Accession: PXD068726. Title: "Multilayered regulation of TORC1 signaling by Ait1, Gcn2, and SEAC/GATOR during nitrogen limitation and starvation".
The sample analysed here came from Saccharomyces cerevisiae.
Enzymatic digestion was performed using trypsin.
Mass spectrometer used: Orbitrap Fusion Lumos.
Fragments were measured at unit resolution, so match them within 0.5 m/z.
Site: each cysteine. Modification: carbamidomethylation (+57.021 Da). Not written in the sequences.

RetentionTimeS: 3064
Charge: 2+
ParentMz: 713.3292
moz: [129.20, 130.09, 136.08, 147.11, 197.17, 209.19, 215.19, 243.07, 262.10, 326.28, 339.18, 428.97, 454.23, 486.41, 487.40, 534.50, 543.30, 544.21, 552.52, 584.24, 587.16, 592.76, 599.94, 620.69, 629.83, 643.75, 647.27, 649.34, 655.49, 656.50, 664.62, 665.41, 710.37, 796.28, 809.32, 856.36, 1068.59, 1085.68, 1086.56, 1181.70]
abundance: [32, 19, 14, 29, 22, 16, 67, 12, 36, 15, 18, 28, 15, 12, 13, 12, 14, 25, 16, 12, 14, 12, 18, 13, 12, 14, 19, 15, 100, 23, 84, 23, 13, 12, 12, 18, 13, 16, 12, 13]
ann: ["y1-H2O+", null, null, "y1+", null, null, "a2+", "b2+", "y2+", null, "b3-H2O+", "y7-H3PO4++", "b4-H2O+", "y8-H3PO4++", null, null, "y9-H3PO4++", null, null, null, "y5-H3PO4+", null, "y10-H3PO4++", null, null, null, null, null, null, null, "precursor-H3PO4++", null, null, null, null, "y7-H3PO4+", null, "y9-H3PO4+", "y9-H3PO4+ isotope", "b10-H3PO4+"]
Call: EINDIRS[Phospho]QQDK
Reliability: confident, 99%
Mods: phosphorylation on S7
Monoisotopic mass: 1424.6297 Da
Mass error: +9.9 ppm
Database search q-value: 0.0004
Protein: Fe-S cluster assembly protein DRE2 (DRE2, P36152)